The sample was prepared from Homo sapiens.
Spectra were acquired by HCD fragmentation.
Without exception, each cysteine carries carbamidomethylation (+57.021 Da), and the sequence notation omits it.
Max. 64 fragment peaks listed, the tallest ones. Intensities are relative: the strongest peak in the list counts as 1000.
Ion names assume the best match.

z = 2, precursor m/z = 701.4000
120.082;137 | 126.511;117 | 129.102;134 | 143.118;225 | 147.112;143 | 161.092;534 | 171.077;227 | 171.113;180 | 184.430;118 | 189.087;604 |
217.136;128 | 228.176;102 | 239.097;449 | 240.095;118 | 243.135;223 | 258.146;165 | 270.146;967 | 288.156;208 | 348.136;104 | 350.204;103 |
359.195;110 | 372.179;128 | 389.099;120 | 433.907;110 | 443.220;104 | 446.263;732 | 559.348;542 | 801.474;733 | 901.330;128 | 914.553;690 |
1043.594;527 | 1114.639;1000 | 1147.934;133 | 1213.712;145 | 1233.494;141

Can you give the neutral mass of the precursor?
A neutral mass of 1400.785 Da follows from (m/z − 1.00728) × 2.

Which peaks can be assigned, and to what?
y1+ +K 147.11 | y4+ +GLE 446.26 | y5+ +L 559.35 | y7+ +EL 801.47 | y8+ +L 914.55 | y9+ +E 1043.59 | y10+ +A 1114.64 | y11+ +V 1213.71 | b2+ +TS 189.09 | b3+ +V 288.16 | b4+ +A 359.20 | y1-H2O+ 129.10 | y2-H2O+ 258.15 | b2-H2O+ 171.08 | b3-H2O+ 270.15 | a2+ 161.09 | int(VA-CO) 143.12 | int(VA) 171.11 | int(EL) 243.14 | int(ELE) 372.18

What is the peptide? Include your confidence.
TSVAELELLGLEK
Est. probability: 0.99
Close rivals: none in contention

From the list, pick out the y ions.
y1, y4, y5, y7, y8, y9, y10 and y11.

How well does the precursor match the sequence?
Theoretical m/z 701.3954; mass error +6.5 ppm.

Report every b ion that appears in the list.
b2, b3 and b4.